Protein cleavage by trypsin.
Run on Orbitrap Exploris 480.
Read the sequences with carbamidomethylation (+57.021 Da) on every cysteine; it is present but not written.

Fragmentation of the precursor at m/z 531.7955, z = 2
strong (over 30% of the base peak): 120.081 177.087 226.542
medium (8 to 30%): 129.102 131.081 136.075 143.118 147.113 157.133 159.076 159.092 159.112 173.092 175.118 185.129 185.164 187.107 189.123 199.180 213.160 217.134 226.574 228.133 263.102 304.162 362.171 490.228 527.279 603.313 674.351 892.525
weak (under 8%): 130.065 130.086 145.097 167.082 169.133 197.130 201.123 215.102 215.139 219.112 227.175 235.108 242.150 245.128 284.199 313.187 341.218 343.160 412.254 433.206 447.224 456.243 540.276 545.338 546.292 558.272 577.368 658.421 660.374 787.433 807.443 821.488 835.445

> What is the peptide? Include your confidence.
FDVQLAIVSA 99%

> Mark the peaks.
| m/z | ion |
|---|---|
| 120.081 | imm. F |
| 159.076 | y2-H2O |
| 177.087 | y2 |
| 235.108 | a2 |
| 263.102 | b2 |
| 284.199 | internal AIV |
| 313.187 | internal QLA |
| 341.218 | internal VQL |
| 343.160 | internal DVQ |
| 362.171 | b3 |
| 412.254 | internal VQLA |
| 456.243 | internal DVQL |
| 490.228 | b4 |
| 603.313 | b5 |
| 674.351 | b6 |
| 787.433 | b7 |

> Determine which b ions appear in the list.
b2, b3, b4, b5, b6 and b7.

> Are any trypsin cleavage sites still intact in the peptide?
No missed cleavages.